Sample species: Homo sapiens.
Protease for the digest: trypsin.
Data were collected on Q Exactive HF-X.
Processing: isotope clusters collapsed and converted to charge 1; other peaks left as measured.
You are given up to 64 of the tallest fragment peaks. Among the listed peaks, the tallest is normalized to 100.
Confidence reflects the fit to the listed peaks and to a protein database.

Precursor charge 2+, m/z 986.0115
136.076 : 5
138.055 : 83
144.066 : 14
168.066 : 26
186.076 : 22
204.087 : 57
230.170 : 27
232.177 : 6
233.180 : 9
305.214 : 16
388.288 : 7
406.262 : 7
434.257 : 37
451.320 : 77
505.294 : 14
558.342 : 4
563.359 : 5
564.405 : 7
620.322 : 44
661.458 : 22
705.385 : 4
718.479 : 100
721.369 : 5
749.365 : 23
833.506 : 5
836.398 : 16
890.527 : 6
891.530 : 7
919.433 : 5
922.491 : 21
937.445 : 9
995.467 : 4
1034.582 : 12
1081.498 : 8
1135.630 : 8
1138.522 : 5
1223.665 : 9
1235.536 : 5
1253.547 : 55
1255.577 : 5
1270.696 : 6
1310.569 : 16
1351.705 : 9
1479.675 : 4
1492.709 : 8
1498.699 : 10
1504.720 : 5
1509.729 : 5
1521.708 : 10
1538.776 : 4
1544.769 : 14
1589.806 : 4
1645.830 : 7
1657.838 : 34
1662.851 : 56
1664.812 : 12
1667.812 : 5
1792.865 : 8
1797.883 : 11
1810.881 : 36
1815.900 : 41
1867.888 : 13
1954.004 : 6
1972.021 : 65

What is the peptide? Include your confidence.
[TMTpro]-EADESTGSGDGPIK[TMTpro]
Reliability: high

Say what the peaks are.
  305.21 cleaved tag
  406.26 a1
  434.26 b1
  451.32 y1
  505.29 b2
  564.41 y2
  620.32 b3
  661.46 y3
  718.48 y4
  721.37 a4
  749.37 b4
  833.51 y5
  836.40 b5
  890.53 y6
  919.43 b6-H2O
  937.45 b6
  1034.58 y8
  1081.50 b8
  1135.63 y9
  1138.52 b9
  1235.54 b10-H2O
  1253.55 b10
  1310.57 b11
  1351.71 y11

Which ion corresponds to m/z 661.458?
m/z 661.458 is assigned as y3, that is, the last 3 residues (PIK), charge 1+.

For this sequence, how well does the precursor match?
Referenced to the computed m/z of 986.0118, the error is -0.3 ppm.

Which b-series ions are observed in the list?
b1, b2, b3, b4, b5, b6, b8, b9, b10 and b11.

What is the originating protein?
Calmegin (CLGN, O14967), residues 587 to 600.